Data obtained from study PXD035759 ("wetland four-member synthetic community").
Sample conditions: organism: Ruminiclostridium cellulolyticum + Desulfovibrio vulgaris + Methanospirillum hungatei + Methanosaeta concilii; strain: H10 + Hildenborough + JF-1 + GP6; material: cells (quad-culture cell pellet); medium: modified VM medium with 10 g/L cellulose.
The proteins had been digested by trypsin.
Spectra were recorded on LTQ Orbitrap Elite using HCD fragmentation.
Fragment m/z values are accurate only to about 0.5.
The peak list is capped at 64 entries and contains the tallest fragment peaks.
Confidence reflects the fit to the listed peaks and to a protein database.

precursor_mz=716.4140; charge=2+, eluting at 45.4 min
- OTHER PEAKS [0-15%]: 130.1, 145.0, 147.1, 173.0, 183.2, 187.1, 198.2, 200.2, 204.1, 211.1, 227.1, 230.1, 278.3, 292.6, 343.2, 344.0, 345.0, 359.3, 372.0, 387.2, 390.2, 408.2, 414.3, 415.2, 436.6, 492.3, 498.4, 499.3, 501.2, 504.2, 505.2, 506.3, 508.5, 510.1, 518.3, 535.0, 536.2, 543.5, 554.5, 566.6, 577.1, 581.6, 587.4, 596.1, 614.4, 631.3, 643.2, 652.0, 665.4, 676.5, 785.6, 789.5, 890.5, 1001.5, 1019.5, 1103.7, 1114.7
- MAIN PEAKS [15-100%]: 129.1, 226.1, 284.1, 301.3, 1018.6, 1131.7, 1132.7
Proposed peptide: KYLLGTITQLPQG - confident, 99%
Modifications: none
Calculated monoisotopic mass: 1430.8133 Da
Share of listed intensity explained: 45%
Bond coverage: 7 of 12
Source protein: Endoglucanase G (celCCG, P37700)
Residues: 713-725
Protein's organism: Ruminiclostridium cellulolyticum
Neutral mass: 1430.813 Da
Order not shown by the fragments: K1-L4, G5-T6, Q12-G13
Fragment assignments:
187.1  y2-NH3
204.1  y2
284.1  y3-NH3
301.3  y3
387.2  b3-H2O
414.3  y4
518.3  b4
566.6  b10 2+
676.5  b6
789.5  b7
890.5  b8
1001.5  b9-NH3
1018.6  b9
1019.5  b9 M+1
1103.7  a10
1114.7  b10-NH3
1131.7  b10
1132.7  b10 M+1